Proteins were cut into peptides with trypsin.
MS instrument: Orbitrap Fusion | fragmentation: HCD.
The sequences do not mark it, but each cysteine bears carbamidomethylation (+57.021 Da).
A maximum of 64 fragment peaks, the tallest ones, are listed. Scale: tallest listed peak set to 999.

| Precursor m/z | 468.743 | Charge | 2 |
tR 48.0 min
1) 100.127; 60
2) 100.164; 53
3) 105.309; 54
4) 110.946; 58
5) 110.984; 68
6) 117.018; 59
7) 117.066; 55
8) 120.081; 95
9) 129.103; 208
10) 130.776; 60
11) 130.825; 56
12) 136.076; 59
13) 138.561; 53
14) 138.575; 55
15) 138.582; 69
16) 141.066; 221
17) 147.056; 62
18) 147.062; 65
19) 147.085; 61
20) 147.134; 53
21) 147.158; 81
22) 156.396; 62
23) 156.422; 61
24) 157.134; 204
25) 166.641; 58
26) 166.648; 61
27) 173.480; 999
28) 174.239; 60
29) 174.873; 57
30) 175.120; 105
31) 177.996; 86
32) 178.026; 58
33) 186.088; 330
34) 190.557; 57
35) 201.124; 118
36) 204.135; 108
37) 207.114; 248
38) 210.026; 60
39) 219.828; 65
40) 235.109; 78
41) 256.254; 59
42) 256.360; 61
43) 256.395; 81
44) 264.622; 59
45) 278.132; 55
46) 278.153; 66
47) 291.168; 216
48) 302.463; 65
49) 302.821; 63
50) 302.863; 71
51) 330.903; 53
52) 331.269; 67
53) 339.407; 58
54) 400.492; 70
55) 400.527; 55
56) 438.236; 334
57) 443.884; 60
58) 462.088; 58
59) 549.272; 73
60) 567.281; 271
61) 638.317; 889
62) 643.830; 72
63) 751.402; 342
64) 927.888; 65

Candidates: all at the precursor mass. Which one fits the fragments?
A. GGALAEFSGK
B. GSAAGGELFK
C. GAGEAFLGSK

Which one? A, GGALAEFSGK.

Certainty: 99%
Interpreted peaks:
  120.081 F immonium
  129.103 y_1-H2O
  186.088 b_3
  204.135 y_2
  291.168 y_3
  438.236 y_4
  549.272 y_5-H2O
  567.281 y_5
  638.317 y_6
  751.402 y_7